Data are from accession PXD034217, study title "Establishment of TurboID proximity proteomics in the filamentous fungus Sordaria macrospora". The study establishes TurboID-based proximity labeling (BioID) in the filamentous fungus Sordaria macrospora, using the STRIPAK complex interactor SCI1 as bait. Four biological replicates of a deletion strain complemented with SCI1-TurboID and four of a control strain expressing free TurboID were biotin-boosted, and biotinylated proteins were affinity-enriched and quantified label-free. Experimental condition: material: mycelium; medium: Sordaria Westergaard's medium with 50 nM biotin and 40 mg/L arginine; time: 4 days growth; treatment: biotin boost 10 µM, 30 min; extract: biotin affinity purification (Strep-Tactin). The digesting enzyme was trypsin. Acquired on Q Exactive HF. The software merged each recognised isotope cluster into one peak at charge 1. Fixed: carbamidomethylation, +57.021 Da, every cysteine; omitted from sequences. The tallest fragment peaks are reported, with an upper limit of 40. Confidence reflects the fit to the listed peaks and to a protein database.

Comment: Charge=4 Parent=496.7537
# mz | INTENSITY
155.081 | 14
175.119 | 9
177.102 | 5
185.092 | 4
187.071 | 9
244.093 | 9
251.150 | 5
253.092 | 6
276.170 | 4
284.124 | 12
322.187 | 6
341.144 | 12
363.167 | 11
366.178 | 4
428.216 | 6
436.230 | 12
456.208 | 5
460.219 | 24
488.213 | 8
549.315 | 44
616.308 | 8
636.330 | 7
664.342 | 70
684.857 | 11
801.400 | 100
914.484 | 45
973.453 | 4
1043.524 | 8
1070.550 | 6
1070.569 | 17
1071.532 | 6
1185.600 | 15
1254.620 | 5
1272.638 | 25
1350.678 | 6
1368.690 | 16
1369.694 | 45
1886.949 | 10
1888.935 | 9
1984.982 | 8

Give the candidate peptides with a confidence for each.
PGEGFKPSNGVLHDLNFR
Confidence in the match: 90%

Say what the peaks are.
mz,ion
155.081,b2
175.119,y1
185.092,int. PS
187.071,int. GE
244.093,int. GEG
251.150,int. LH
253.092,int. HD
276.170,int. FK
284.124,b3
322.187,y2
341.144,b4
366.178,int. LHD
436.230,y3
460.219,a5
488.213,b5
549.315,y4
616.308,b6
636.330,y11^2+
664.342,y5
684.857,y12^2+
801.400,y6
914.484,y7
1070.569,y9
1254.620,y11-NH3
1368.690,y12
1886.949,y17